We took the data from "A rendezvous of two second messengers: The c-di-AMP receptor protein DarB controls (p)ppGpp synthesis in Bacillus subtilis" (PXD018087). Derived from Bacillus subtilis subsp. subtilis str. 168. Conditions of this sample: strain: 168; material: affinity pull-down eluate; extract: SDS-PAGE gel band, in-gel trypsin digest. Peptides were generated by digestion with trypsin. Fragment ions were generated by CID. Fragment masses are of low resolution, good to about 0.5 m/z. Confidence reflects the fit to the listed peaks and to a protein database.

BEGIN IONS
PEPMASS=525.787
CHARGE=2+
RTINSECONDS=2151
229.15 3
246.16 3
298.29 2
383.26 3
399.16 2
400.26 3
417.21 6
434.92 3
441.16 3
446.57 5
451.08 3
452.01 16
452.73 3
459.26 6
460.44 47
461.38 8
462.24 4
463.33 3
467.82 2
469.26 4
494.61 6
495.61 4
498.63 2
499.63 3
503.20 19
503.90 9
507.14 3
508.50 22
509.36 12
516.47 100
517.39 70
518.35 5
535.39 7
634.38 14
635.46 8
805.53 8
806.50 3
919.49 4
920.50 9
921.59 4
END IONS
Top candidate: VAHVQVGNNL, near certain, 98%
Modifications: none
Matched intensity: 24%
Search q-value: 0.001
Protein: Cyclic di-AMP receptor B (darB, O31698)
Position in protein: 24-33
Taxon: Bacillus subtilis
Observed mass: 1049.559 Da
Peptide ends: one end was not made by the enzyme
What each peak is: 229.15 -> y2-NH3 | 246.16 -> y2 | 399.16 -> y4-H2O | 400.26 -> y4-NH3 | 417.21 -> y4 | 460.44 -> b9++ | 535.39 -> b5 | 634.38 -> b6 | 635.46 -> b6 isotope | 805.53 -> b8 | 806.50 -> b8 isotope | 919.49 -> b9